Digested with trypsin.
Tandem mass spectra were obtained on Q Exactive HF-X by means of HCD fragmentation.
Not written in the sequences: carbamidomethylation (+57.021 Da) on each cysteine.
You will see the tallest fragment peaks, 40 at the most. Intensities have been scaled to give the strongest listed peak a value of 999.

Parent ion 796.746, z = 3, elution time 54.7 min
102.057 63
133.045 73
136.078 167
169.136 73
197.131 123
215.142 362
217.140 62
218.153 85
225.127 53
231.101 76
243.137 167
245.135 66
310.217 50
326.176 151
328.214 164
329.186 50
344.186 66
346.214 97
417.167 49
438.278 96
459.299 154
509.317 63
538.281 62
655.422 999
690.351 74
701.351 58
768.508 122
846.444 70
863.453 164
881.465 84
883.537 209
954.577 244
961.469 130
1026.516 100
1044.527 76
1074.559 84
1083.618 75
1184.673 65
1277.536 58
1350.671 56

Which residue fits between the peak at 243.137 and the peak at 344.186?
That is a gap of 101.049, so it matches threonine (T) (residue mass 101.048).

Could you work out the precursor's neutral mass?
A neutral mass of 2387.216 Da follows from (m/z − 1.00728) × 3.

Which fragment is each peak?
y2 +AK	218.153
y3 +Q	346.214
y4 +L	459.299
y6 +PV	655.422
y6^2+	328.214
y7 +I	768.508
y8 +D	883.537
y9 +A	954.577
y10 +E	1083.618
y11 +T	1184.673
b2 +EI	243.137
b3 +T	344.186
b8	881.465
b9 +Y	1044.527
y3-NH3	329.186
b2-H2O	225.127
b3-H2O	326.176
b8-H2O	863.453
b9-H2O	1026.516
a1	102.057
a2	215.142
int. PV-CO	169.136
int. PV	197.131
int. TE	231.101
int. IPV	310.217
int. TEAD	417.167
int. PVLQ	438.278
int. PVLQA	509.317
int. PGHFV	538.281
int. PGHFVY	701.351
imm. C(cam)	133.045
imm. Y	136.078

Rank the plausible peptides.
EITPGHFVYCTEADIPVLQAK (prob. 0.99)

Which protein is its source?
ABC transporter ATP-binding protein (CKN69_08160, A0A5F0N166, Carnobacterium divergens), residues 287 to 307.

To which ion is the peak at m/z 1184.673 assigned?
It is y11 at m/z 1184.673: the last 11 residues (TEADIPVLQAK), charge 1+.

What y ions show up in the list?
y2, y3, y4, y6, y7, y8, y9, y10 and y11.